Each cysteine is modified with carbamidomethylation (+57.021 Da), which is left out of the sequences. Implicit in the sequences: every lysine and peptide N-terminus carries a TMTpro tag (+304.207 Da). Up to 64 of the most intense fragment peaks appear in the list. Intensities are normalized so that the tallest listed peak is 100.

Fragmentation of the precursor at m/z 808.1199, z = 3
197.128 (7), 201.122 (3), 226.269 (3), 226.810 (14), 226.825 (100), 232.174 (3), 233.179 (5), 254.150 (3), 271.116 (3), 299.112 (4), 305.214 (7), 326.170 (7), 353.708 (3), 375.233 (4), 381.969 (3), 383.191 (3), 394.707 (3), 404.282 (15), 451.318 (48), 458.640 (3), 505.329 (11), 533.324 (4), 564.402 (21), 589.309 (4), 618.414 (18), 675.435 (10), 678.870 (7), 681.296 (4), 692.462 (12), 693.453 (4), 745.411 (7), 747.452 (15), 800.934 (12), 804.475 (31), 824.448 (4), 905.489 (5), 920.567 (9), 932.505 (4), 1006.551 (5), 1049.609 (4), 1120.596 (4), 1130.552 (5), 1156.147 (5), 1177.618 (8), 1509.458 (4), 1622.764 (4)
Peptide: VTIEGW(ox)NGPVEIDQIK
Estimated probability: 90%
PTMs: oxidation on W6 | Formula: C97[13C]14H178N22[15N]4O33 | Monoisotopic mass: 2421.3401 Da | Precursor mass error: -0.9 ppm | Matched intensity: 54% | Bonds covered: 13 of 15 | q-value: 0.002 | Precursor neutral mass: 2421.338 Da | Residues the ladder does not order: P9-V10, I12-D13
What each peak is:
mz,ion
451.318,y1
804.475,b5
564.402,y2
618.414,b3
747.452,b4
404.282,b1
692.462,y3
800.934,y11-H2O 2+
505.329,b2
675.435,y3-NH3
920.567,y5
1177.618,b8
197.128,int(PV)
305.214,tag ion
326.170,int(PVE)
1006.551,b6
1049.609,y6
1120.596,b7
383.191,int(GPVE)
254.150,int(GPV)

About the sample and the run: The digesting enzyme was trypsin. Instrument | Orbitrap Fusion Lumos.